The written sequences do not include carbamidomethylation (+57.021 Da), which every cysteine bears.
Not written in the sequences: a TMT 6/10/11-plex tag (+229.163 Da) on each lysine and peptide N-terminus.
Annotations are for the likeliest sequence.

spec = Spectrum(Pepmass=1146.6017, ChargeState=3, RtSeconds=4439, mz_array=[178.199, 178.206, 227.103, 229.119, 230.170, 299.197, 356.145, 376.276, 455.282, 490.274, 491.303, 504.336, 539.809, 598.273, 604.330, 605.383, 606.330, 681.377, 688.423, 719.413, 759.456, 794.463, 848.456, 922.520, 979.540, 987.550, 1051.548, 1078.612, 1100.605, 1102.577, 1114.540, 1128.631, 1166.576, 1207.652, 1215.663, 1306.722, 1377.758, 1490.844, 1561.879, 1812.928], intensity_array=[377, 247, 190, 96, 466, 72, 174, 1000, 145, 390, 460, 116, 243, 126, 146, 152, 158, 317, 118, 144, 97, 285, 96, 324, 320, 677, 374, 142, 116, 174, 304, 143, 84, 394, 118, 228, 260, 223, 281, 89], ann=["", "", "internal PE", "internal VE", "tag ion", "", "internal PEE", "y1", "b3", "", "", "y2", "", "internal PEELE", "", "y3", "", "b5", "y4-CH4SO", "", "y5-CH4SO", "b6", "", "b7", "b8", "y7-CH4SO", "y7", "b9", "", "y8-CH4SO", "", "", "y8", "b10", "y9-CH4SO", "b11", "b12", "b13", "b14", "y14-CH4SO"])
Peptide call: GPAPELQGVEVALAPEELELDPMAM(ox)TQK 0.70; GPAPELQGVEVALAPEELELDPM(ox)AMTQK 0.30
Too few site-determining ions to place the modification firmly.
Protein: Splicing factor 3B subunit 2 (Sf3b2, Q3UJB0)
Location: 799-826
Species: Mus musculus

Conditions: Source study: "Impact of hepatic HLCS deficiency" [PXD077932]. The biological material was derived from Mus musculus. The sample: run type: fraction series; material: liver; genotype: Hlcs floxed; time: 24 h fasted; tmt mix: eGFP-injected control and iCre-injected Hlcs liver knockout; fraction: 16. Digestion enzyme: trypsin. The instrument in this experiment was Orbitrap Fusion Lumos; ions were fragmented by HCD.